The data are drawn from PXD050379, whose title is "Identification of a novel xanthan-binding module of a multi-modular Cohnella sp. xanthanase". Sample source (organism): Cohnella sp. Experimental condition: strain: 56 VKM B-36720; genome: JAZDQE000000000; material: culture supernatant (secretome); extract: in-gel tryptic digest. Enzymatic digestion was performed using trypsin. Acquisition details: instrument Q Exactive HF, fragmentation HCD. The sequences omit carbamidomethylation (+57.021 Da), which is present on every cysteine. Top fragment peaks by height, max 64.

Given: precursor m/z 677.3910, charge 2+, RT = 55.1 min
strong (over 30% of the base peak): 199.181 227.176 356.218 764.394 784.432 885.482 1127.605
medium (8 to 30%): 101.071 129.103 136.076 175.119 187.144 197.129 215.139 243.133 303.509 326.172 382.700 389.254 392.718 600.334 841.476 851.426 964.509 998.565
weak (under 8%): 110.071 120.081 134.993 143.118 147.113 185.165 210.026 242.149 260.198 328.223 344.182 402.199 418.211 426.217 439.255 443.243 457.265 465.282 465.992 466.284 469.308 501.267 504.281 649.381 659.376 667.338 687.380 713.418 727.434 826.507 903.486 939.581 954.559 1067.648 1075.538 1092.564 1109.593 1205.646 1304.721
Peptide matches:
* IIEITPNGLIDR, probability 0.65
* IIEITPNGIIDR, probability 0.30
The I/L forms fit the peaks equally well.
Measured neutral mass: 1352.767 Da
Peak annotations (best match):
| m/z | ion |
|---|---|
| 175.119 | y1+ |
| 687.380 | y6+ |
| 784.432 | y7+ |
| 392.718 | y7++ |
| 885.482 | y8+ |
| 443.243 | y8++ |
| 998.565 | y9+ |
| 1127.605 | y10+ |
| 227.176 | b2+ |
| 356.218 | b3+ |
| 469.308 | b4+ |
| 1109.593 | y10-H2O+ |
| 199.181 | a2+ |
| 328.223 | a3+ |
| 187.144 | int IT-CO |
| 197.129 | int IT-H2O |
| 215.139 | int IT |
| 243.133 | int IE |
| 326.172 | int EIT-H2O |
| 344.182 | int EIT |
| 457.265 | int IEIT |